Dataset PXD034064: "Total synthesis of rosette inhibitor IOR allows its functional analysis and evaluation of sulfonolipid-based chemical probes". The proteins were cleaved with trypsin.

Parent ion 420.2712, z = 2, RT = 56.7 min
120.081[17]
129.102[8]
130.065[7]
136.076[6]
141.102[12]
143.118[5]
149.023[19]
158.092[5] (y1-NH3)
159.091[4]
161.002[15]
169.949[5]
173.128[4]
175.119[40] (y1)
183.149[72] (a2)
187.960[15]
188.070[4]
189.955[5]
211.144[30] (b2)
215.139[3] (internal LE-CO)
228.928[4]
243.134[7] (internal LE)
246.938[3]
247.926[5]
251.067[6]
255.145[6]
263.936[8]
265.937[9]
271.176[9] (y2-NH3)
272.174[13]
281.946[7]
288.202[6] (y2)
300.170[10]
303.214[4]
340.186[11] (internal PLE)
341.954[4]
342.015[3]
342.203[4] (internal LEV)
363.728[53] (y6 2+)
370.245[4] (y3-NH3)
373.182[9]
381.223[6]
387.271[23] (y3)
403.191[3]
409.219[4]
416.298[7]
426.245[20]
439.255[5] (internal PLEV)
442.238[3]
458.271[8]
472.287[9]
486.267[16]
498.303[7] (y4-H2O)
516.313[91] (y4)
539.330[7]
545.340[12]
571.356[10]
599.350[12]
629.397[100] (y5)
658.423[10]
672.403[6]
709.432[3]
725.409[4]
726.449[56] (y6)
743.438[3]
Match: IPLEVLR - firm, 99%
Monoisotopic mass: 838.5276 Da; Error: +0.2 ppm; Explained intensity: 60%; Cleavages seen: 6 of 6; Taxon: Salpingoeca rosetta; Observed mass: 838.528 Da